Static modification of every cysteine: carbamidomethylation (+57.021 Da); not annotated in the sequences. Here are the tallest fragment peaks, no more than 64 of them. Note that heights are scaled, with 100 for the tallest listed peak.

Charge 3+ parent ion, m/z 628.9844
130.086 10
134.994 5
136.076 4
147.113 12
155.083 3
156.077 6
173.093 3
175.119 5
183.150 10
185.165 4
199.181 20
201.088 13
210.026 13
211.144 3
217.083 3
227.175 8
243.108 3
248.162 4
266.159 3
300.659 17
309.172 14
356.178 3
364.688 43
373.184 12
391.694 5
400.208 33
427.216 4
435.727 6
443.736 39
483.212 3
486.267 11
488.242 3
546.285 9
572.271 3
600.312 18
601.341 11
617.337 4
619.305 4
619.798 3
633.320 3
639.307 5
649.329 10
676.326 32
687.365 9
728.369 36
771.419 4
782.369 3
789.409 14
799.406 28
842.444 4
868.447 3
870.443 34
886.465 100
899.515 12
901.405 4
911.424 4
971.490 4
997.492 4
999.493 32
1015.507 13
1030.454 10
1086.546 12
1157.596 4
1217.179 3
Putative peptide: RSELNQAAEPLGNQETK (confidence 0.99)
Chemical formula: C77H129N25O30; Matched intensity: 76%; Backbone bonds with an ion: 12 of 16; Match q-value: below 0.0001; Protein: U3 small nucleolar RNA-associated protein 14 homolog A (Utp14a, Q640M1); Taxon: Mus musculus; Measured neutral mass: 1883.931 Da; Residues the ladder does not order: R1-E3, N13-E15
Peak annotations: 886.465 = y8, 364.688 = b6 2+, 443.736 = y8 2+, 728.369 = b6, 870.443 = b8, 400.208 = b7 2+, 999.493 = b9, 676.326 = y6, 799.406 = b7, 600.312 = b5, 300.659 = b5 2+, 789.409 = y7, 1015.507 = y9, 201.088 = int. AE, 147.113 = y1, 373.184 = b3, 1086.546 = y10, 486.267 = b4, 183.150 = int. PL-CO, 130.086 = y1-NH3, 435.727 = b8 2+, 639.307 = int. PLGNQE, 391.694 = b7-NH3 2+, 842.444 = a8, 997.492 = y9-H2O, 971.490 = a9, 427.216 = b8-NH3 2+, 248.162 = y2, 619.305 = y5, 488.242 = y4-NH3, 243.108 = int. NQ, 868.447 = y8-H2O, 356.178 = b6-NH3 2+, 211.144 = int. PL, 217.083 = int. SE, 173.093 = int. AE-CO

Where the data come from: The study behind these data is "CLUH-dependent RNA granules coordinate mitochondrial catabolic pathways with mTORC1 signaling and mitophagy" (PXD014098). The origin of the sample is Mus musculus. The sample: material: primary hepatocytes; genotype: liver-specific Cluh knockout. The enzyme used for digestion was trypsin. The fragmentation method was HCD, and the measurements were made on Q Exactive.